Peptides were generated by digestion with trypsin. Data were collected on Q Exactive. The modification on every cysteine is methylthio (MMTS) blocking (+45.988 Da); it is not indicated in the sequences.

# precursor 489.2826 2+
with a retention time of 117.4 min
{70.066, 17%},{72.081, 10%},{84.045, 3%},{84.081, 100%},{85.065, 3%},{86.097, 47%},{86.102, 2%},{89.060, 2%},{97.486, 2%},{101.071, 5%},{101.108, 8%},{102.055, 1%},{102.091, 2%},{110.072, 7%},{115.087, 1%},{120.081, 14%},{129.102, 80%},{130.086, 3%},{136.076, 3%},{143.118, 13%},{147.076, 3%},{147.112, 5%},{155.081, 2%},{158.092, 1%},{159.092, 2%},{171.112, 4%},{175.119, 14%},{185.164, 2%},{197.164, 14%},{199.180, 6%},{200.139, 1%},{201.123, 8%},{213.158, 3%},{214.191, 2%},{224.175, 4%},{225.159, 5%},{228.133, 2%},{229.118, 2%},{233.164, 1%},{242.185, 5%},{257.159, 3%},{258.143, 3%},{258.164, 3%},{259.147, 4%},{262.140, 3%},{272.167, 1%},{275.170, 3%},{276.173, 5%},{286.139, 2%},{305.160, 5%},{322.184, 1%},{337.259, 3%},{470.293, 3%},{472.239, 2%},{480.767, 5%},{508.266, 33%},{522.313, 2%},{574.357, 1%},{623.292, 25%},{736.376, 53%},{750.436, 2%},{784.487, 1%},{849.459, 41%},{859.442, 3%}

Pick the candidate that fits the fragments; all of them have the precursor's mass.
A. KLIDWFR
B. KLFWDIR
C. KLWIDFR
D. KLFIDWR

A

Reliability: 0.99
Ion assignments:
- 175.119: y1+
- 322.184: y2+
- 508.266: y3+
- 623.292: y4+
- 736.376: y5+
- 849.459: y6+
- 242.185: b2+
- 470.293: b4+
- 158.092: y1-NH3+
- 305.160: y2-NH3+
- 224.175: b2-H2O+
- 225.159: b2-NH3+
- 337.259: b3-H2O+
- 101.108: a1+
- 214.191: a2+
- 480.767: precursor-NH3++
- 201.123: int(ID-CO)
- 229.118: int(ID)
- 84.081: immonium K-NH3
- 86.097: immonium L/I
- 120.081: immonium F
- 159.092: immonium W